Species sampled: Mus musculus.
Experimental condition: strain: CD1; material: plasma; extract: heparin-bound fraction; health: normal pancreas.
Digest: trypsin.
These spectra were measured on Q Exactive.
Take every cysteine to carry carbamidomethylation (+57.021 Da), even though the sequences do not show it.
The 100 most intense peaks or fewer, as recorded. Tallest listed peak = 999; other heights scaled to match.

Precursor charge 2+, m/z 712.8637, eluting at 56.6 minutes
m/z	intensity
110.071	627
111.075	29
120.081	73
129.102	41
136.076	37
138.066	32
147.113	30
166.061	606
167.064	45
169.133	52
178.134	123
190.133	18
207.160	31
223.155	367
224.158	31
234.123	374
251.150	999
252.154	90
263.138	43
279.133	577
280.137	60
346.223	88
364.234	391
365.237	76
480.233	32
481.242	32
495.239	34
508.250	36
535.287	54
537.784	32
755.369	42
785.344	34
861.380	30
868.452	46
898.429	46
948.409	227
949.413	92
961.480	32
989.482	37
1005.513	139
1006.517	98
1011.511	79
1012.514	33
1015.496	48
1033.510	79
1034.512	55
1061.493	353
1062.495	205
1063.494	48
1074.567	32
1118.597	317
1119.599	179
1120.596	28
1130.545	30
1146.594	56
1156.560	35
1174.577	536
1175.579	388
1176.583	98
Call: HLLLECDKDGPK, 90%
Modified residues: only the fixed ones | Precursor mass error: -0.1 ppm | Cleavages seen: 4 of 11 | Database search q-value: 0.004 | Species: Mus musculus
Labelled peaks:
251.150  b2
110.071  imm(H)
1174.577  y10
364.234  b3
1175.579  y10 13C
223.155  a2
1061.493  y9
948.409  y8
1062.495  y9 13C
1176.583  y10 13C2
949.413  y8 13C
252.154  b2 13C
346.223  b3-H2O
365.237  b3 13C
1063.494  y9 13C2
129.102  y1-H2O
1156.560  y10-H2O
224.158  a2 13C
147.113  y1
111.075  imm(H) 13C